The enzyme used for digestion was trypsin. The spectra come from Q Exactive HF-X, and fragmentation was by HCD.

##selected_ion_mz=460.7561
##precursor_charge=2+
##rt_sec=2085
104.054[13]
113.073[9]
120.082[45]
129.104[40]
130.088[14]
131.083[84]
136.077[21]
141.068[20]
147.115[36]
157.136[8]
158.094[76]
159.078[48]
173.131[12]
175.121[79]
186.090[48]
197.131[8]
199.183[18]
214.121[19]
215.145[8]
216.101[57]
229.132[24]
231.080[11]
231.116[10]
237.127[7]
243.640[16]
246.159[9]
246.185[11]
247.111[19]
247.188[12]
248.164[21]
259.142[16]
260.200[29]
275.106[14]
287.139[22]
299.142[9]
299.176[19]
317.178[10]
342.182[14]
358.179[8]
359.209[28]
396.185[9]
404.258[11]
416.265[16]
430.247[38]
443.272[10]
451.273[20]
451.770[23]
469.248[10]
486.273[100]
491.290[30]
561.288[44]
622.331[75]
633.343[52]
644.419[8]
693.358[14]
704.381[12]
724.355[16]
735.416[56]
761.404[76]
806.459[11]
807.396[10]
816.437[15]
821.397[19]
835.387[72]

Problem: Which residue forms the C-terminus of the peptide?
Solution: It is lysine (K).

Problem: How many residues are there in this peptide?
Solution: The peptide is 9 residues long.

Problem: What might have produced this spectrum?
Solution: NAIMSSGIK
Probability correct: 90%
Competing matches: none

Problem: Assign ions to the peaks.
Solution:
mz,ion
147.115,y1
260.200,y2
404.258,y4
491.290,y5
622.331,y6
735.416,y7
806.459,y8
186.090,b2
299.176,b3
129.104,y1-H2O
130.088,y1-NH3
359.209,y7-H2O++
158.094,a2
104.054,immonium M

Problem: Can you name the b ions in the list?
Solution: b2 and b3.

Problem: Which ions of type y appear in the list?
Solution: y1, y2, y4, y5, y6, y7 and y8.